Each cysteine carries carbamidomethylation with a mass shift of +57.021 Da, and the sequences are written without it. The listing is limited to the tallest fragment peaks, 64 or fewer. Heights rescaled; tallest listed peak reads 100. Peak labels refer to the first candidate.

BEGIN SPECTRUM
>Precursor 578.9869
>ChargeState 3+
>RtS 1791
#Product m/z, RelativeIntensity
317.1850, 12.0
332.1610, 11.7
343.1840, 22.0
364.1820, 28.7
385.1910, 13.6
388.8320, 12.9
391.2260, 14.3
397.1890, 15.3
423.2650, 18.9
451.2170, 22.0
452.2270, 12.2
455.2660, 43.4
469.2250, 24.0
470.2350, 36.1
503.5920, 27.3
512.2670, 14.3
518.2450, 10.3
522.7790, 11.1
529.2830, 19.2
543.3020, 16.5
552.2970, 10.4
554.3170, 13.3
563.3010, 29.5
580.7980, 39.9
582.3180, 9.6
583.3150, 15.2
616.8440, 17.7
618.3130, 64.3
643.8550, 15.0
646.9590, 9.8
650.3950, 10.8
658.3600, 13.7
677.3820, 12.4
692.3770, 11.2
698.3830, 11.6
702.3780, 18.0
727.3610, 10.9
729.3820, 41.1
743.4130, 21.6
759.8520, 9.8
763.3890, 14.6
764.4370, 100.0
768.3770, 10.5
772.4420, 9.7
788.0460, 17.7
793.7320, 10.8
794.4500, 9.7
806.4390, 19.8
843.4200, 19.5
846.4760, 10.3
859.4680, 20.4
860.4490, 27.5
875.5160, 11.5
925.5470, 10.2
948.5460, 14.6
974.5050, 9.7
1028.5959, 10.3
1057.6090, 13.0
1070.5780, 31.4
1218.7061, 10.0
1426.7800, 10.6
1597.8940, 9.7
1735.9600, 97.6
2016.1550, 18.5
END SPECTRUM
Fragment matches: 764.44 is y6, 729.38 is b6, 364.18 is b3-H2O, 469.23 is b4, 451.22 is b4-H2O, 843.42 is b8, 423.27 is y3, 554.32 is a5, 677.38 is y12++, 875.52 is y7-NH3, 768.38 is b7-H2O, 1597.89 is y14, 582.32 is b5
Peptide matches:
- HLMSLFGGKPMIIYK (prob. 0.99)
Mods: none
Share of listed intensity explained: 25%
Backbone bonds with an ion: 8 of 14
Order not shown by the fragments: L2-M3, P10-I12, I13-K15

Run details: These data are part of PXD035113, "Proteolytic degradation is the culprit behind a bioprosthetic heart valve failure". Taxon: Homo sapiens. Proteins were cut into peptides with trypsin. MS/MS acquired on maXis.